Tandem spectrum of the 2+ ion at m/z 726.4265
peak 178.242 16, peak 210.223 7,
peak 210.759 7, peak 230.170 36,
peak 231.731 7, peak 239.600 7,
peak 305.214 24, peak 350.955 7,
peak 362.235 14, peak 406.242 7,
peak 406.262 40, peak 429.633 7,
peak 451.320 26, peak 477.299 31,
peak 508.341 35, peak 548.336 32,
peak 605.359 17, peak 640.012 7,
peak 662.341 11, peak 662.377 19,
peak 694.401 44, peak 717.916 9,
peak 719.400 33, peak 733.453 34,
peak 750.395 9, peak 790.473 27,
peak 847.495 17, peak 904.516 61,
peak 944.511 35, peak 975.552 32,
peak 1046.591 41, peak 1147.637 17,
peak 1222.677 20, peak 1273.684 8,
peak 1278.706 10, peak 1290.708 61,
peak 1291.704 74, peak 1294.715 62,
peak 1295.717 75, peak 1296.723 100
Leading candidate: [+304.2071]-TAAGGGPQGK[+304.2071] (high, 99%)
Modifications: a TMTpro tag on the N-terminus and a TMTpro tag on K10
Precursor error: -0.3 ppm
Matched intensity: 45%
Bond coverage: 8 of 9
Taxon: Homo sapiens
Observed mass: 1450.838 Da
Residues whose order the peaks leave open: P7-Q8
Labelled peaks:
451.320 → y1
508.341 → y2
733.453 → y4
790.473 → y5
847.495 → y6
904.516 → y7
975.552 → y8
1046.591 → y9
406.262 → b1
477.299 → b2
548.336 → b3
605.359 → b4
662.377 → b5
719.400 → b6
944.511 → b8
717.916 → precursor-NH3^2+
305.214 → cleaved tag

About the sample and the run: Organism: Homo sapiens. Cell pellets lysed in NP-40 buffer with protease and phosphatase inhibitors; 50 µg protein trypsin-digested, TMTpro labelled, fractionated, and analysed on an Orbitrap Fusion Lumos with MS2 acquisition. The sample: strain: GSC456; material: glioblastoma stem cells; health: glioblastoma; fraction: 04. Proteins were cut into peptides with trypsin. The spectra come from Orbitrap Fusion Lumos, and fragmentation was by HCD.